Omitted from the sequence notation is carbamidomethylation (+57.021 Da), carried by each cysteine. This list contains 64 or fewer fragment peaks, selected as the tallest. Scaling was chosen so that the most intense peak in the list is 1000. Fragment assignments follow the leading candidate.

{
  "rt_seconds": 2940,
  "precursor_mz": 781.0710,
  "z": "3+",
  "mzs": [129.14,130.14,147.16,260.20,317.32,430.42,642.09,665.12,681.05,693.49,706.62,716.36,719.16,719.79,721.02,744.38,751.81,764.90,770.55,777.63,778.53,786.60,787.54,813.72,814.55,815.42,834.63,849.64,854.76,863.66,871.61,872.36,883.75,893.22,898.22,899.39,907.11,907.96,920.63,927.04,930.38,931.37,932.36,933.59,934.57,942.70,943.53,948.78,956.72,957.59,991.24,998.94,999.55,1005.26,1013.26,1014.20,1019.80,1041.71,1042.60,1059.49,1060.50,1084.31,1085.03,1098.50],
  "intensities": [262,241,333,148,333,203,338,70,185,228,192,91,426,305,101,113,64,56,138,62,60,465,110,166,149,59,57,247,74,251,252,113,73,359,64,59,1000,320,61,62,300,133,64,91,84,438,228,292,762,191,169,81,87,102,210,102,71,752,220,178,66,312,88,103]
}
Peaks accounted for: y1+ +K at 147.16 | y2+ +L at 260.20 | y3+ +G at 317.32 | y4+ +L at 430.42 | y8+ at 770.55 | y13++ at 642.09 | y14++ +E at 706.62 | y16++ +VD at 813.72 | y19+++ +REE at 681.05 | y20+++ +D at 719.16 | b6+ at 716.36 | b8+ +VD at 930.38 | b9+ +E at 1059.49 | b11++ +LR at 665.12 | b14++ +AGD at 786.60 | b16++ +LG at 871.61 | b17++ +A at 907.11 | b18++ +V at 956.72 | b19++ +L at 1013.26 | b20++ +G at 1041.71 | b21++ +L at 1098.50 | y1-H2O+ at 129.14 | y18-H2O++ at 933.59 | b14-H2O++ at 777.63 | b17-H2O++ at 898.22 | y10+ or y18++ at 942.70 | b8+ 13C at 931.37 | b9+ 13C at 1060.50
Matches:
* ADDREEVDELRAGDLGAVLGLK - near certain, 99%
Molecular formula: C98H165N29O37
Backbone bonds with an ion: 13 of 21
Protein match: Elongation factor G (fusA, A0A2P7EI17)
Residues: 357-378
Observed mass: 2340.191 Da
Order not fixed by the main ion series: A1-D2, R4-E6, V7-D8, L10-R11, A12-D14, L15-G16

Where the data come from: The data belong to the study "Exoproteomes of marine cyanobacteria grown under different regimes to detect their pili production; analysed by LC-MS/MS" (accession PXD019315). The sample originates from Synechococcus sp. Sample conditions: strain: WH7803; genotype: wild type; medium: ASW medium. Digestion protease: trypsin. Instrument = Orbitrap Fusion; fragmentation = HCD. Fragments were measured at unit resolution, so match them within 0.5 m/z.